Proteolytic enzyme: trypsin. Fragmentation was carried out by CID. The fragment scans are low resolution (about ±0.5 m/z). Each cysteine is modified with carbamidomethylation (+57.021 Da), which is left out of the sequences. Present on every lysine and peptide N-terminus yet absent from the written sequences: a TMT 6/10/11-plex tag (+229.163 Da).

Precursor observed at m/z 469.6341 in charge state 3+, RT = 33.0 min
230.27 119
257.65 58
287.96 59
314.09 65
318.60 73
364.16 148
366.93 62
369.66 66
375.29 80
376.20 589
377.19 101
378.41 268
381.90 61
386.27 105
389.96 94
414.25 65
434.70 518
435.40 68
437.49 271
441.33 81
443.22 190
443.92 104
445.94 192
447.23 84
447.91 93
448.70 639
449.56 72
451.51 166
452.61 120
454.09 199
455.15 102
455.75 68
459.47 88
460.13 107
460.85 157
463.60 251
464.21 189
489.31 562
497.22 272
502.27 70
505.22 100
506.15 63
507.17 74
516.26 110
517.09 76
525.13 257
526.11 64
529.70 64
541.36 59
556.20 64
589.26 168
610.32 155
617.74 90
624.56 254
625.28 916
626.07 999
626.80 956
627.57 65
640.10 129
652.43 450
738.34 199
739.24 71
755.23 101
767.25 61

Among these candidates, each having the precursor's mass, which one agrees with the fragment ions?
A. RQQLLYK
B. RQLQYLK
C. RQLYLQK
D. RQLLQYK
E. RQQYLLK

B
The b and y ion matches total 9 for A, 12 for B, 9 for C, 8 for D and 7 for E.

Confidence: high, 98%
Ion assignments:
- 257.65: b2 2+
- 376.20: y1
- 377.19: y1 isotope
- 378.41: b4 2+
- 386.27: b1
- 447.23: y5 2+
- 489.31: y2
- 497.22: b2-NH3
- 516.26: b6 2+
- 610.32: b3-NH3
- 652.43: y3